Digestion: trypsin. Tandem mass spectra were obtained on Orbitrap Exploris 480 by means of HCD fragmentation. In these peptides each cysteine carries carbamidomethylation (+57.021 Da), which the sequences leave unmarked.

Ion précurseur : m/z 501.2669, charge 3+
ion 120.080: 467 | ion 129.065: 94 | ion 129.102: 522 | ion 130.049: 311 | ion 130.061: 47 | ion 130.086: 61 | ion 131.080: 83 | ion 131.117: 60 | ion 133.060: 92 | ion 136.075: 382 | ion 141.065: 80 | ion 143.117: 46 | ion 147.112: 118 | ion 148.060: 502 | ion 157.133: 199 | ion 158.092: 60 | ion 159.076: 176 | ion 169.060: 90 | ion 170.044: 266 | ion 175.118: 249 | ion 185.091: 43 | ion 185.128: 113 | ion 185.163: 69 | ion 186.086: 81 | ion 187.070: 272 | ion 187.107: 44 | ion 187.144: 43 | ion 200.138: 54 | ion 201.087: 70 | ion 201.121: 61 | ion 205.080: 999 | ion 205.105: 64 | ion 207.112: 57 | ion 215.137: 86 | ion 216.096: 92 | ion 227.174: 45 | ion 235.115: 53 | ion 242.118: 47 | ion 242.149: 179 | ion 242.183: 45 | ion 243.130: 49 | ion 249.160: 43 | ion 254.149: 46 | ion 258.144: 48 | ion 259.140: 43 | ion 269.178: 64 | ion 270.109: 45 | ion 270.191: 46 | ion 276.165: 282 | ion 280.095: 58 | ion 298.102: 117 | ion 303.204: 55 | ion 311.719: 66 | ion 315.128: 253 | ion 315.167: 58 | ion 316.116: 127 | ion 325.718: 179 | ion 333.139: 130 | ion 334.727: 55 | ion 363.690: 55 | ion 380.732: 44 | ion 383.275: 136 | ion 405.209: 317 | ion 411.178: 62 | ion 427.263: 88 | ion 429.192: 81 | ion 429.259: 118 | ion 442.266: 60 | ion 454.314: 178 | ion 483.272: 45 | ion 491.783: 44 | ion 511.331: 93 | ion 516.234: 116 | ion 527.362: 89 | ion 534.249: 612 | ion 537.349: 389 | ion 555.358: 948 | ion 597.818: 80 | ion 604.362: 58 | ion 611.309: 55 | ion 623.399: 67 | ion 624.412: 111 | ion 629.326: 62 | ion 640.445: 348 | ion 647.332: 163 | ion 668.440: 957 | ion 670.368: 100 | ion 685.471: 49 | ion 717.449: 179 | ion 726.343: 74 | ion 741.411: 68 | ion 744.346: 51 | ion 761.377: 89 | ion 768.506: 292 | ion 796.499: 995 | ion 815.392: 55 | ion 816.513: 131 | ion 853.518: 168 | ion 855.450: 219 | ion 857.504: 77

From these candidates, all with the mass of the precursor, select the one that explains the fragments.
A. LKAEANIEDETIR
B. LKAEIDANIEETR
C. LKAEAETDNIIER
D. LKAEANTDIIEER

LKAEIDANIEETR, listed as B.

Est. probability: 99%
Fragment assignments: 555.36 (b5); 534.25 (y4); 405.21 (y3); 276.17 (y2); 175.12 (y1); 855.45 (b8); 647.33 (y5); 516.23 (y4-H2O); 670.37 (b6); 761.38 (y6); 741.41 (b7); 629.33 (y5-H2O); 442.27 (b4); 158.09 (y1-NH3); 315.17 (y5-H2O++); 815.39 (y7-NH3); 744.35 (y6-NH3); 242.18 (b2); 259.14 (y2-NH3)